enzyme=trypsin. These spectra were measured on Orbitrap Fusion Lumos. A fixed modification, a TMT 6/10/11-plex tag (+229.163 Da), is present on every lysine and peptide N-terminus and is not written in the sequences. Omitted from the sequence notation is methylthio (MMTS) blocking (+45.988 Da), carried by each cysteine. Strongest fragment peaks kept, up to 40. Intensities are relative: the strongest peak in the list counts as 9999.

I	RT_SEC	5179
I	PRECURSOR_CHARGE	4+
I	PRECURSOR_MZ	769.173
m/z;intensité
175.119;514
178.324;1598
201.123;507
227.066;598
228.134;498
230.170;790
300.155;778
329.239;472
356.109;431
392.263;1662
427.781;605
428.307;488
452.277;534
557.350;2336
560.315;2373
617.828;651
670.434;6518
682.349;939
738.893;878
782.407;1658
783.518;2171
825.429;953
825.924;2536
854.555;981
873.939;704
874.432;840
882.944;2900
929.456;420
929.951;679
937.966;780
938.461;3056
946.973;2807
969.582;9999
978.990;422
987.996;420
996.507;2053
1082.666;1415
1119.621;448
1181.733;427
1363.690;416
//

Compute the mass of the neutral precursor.
3072.663 Da, i.e. (m/z − 1.00728) × 4.

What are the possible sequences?
VVELLADIVQNSSLEDSQ(+0.98)IEKER
Confidence: 95%
Not ruled out: n/a

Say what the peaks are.
- y1, 175.119
- int(SL), 201.123
- int(VQ), 228.134
- tag ion, 230.170
- int(LAD), 300.155
- b1, 329.239
- b2, 428.307
- y5^2, 452.277
- b3, 557.350
- y7^2, 560.315
- y8^2, 617.828
- b4, 670.434
- y9^2, 682.349
- y10^2, 738.893
- y11^2, 782.407
- b5, 783.518
- y12^2, 825.924
- b6, 854.555
- y13-H2O^2, 873.939
- y13-NH3^2, 874.432
- y13^2, 882.944
- y14-H2O^2, 937.966
- y14-NH3^2, 938.461
- y14^2, 946.973
- b7, 969.582
- y15-NH3^2, 987.996
- y15^2, 996.507
- b8, 1082.666
- y7, 1119.621
- b9, 1181.733
- y9, 1363.690

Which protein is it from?
Cytochrome b-c1 complex subunit 1, mitochondrial (Uqcrc1, Q9CZ13), residues 143 to 165.